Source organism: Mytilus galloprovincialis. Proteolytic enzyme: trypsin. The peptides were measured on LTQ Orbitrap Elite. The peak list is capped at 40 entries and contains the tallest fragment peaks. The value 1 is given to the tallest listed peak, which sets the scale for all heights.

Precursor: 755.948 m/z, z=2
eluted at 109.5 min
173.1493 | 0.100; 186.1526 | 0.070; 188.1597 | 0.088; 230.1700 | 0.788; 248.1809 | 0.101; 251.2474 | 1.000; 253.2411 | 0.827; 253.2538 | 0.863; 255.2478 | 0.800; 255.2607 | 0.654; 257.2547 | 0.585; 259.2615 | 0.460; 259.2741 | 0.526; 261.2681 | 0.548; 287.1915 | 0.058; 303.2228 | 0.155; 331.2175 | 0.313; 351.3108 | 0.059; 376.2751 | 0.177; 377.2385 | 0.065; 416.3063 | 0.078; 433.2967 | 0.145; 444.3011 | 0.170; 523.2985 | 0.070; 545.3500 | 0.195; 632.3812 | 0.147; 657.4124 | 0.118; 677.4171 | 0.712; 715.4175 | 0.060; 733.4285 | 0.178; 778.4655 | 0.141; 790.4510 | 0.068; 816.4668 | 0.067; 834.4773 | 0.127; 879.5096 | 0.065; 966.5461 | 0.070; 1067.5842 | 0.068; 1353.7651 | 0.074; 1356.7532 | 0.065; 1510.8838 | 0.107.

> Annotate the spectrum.
- y1 +K(tmt), 376.2751
- y2 +G, 433.2967
- y4 +PF, 677.4171
- y5 +T, 778.4655
- y6 +T, 879.5096
- y7 +S, 966.5461
- y8 +T, 1067.5842
- b1 +(tmt)-T, 331.2175
- b2 +L, 444.3011
- b3 +T, 545.3500
- b4 +S, 632.3812
- b5 +T, 733.4285
- b6 +T, 834.4773
- b5-18, 715.4175
- b6-18, 816.4668
- a1, 303.2228
- a2, 416.3063
- precursor, 1510.8838
- intact tag, 230.1700

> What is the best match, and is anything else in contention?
{"(tmt)-TLTSTTPFGK(tmt)": "high, 99%"}

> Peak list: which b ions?
b1, b2, b3, b4, b5 and b6.